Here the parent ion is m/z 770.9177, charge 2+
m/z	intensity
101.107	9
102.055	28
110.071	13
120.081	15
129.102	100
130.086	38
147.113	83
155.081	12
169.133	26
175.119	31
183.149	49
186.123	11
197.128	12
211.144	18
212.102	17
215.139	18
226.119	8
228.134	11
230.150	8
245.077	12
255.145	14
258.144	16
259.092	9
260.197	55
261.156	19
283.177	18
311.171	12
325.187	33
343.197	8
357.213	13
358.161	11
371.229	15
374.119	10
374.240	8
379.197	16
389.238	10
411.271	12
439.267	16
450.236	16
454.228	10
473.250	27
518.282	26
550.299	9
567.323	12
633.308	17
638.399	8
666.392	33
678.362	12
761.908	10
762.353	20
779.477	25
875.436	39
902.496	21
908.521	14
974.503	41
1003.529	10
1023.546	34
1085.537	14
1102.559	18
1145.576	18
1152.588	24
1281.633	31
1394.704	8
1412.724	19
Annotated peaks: y1 at 147.113; y2 at 260.197; y3 at 389.238; y4 at 518.282; y5 at 633.308; y6 at 762.353; y7 at 875.436; y8 at 974.503; y9 at 1102.559; y12²⁺ at 678.362; y13 at 1412.724; b2 at 186.123; b5 at 439.267; b6 at 567.323; b7 at 666.392; b8 at 779.477; b9 at 908.521; b10 at 1023.546; b11 at 1152.588; b12 at 1281.633; b13 at 1394.704; y1-H2O at 129.102; y1-NH3 at 130.086; y3-H2O at 371.229; y9-NH3 at 1085.537; b3-NH3 at 226.119; b6-NH3 at 550.299; b7-NH3²⁺ at 325.187; a1 at 101.107; a5 at 411.271; a7 at 638.399; precursor-H2O²⁺ at 761.908; int(GP) at 155.081; int(PV-CO) at 169.133; int(PV) at 197.128; int(GGP) at 212.102; int(VQ) at 228.134; int(ED) at 245.077; int(EE) at 259.092; int(GGPV) at 311.171; int(LED) at 358.161; int(EDE) at 374.119; Imm-E at 102.055
Likeliest peptide: KGGPVQVLEDEELK 0.99
Modified residues: none | Calculated monoisotopic mass: 1539.8144 Da | Share of listed intensity explained: 72% | Taxon: Homo sapiens | Stretches of unproven order: G3-V5

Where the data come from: The sample analysed here came from Homo sapiens. Sample details: clinical group: histologically normal; time: adult; material: lung; extract: basic reversed-phase peptide fractionation; method: basic reversed-phase fractionation, LTQ Orbitrap Velos; fraction: 23. The method of fragmentation was HCD.